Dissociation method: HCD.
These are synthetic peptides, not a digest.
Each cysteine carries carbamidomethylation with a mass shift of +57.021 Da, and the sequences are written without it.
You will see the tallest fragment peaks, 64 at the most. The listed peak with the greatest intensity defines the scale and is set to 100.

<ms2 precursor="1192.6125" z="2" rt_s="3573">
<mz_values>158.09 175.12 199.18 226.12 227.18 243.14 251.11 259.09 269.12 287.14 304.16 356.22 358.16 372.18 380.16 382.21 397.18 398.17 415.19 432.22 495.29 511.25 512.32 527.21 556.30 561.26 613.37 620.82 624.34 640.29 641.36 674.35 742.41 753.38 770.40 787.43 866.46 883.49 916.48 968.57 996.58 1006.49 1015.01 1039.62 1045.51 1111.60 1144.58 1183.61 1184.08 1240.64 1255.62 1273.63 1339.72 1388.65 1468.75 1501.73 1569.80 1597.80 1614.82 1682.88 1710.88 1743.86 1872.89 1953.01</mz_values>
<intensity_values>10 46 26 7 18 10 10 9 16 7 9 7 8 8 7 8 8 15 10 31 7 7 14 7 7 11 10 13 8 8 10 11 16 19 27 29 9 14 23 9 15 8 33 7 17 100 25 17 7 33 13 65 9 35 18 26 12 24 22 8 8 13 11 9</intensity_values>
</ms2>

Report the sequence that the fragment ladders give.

The precursor sits at m/z 1192.6125 with charge 2+, so the neutral mass is 2383.210 Da.

Start at 19.018 (water plus a proton) and follow the y series from the C-terminus:
y1 175.12: +156.10 = R
y2 304.16: +129.04 = E
y3 432.22: +128.06 = Q
y4 561.26: +129.04 = E
y5 674.35: +113.09 = L/I
y6 787.43: +113.08 = L/I
y7 916.48: +129.05 = E
y8 1045.51: +129.03 = E
y9 1144.58: +99.07 = V
y10 1273.63: +129.05 = E
y11 1388.65: +115.02 = D
y12 1501.73: +113.08 = L/I
y13 1614.82: +113.09 = L/I
y14 1743.86: +129.04 = E
y15 1872.89: +129.03 = E
Remaining mass between the last y ion and MH+: 511.33 = a gap that this step does not resolve

b ladder, starting at 1.007 for a proton, read from the N-terminus:
b2 227.18: +226.17 = perhaps L/I + L/I
b3 356.22: +129.04 = E
b4 512.32: +156.10 = R
b5 641.36: +129.04 = E
b6 770.40: +129.04 = E
b7 883.49: +113.09 = L/I
b8 996.58: +113.09 = L/I
b9 1111.60: +115.02 = D
b10 1240.64: +129.04 = E
b11 1339.72: +99.08 = V
b12 1468.75: +129.03 = E
b13 1597.80: +129.05 = E
b14 1710.88: +113.08 = L/I
b16 1953.01: +242.13 = possibly E + L/I, or K + N
End of the b ladder to MH+ - H2O: 413.20 = a gap that this step does not resolve

Sequence with mass gaps: [226.17 Da]EREELLDEVEELLEQER. I and L are not distinguished.

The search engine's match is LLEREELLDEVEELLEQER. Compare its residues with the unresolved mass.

- LL: calculated 226.168, observed 226.17
Its calculated mass is 2383.212 Da, and the precursor gives 2383.210.

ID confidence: 99%
Labelled peaks: y1-NH3 (158.09); y1 (175.12); a2 (199.18); b2 (227.18); int(LE) (243.14); int(EE) (259.09); y2-NH3 (287.14); y2 (304.16); b3 (356.22); int(LDE) (358.16); int(EEL) (372.18); y3-NH3 (415.19); y3 (432.22); b4-NH3 (495.29); b4 (512.32); b9^2 (556.30); y4 (561.26); b10^2 (620.82); b5-NH3 (624.34); b5 (641.36); y5 (674.35); a6 (742.41); b6-NH3 (753.38); b6 (770.40); y6 (787.43); b7-NH3 (866.46); b7 (883.49); y7 (916.48); a8 (968.57); b8 (996.58); y16-NH3^2 (1006.49); y16^2 (1015.01); y8 (1045.51); b9 (1111.60); y9 (1144.58); prec-H2O^2 (1183.61); b10 (1240.64); y10-H2O (1255.62); y10 (1273.63); b11 (1339.72); y11 (1388.65); b12 (1468.75); y12 (1501.73); a13 (1569.80); b13 (1597.80); y13 (1614.82); a14 (1682.88); b14 (1710.88); y14 (1743.86); y15 (1872.89); b16 (1953.01)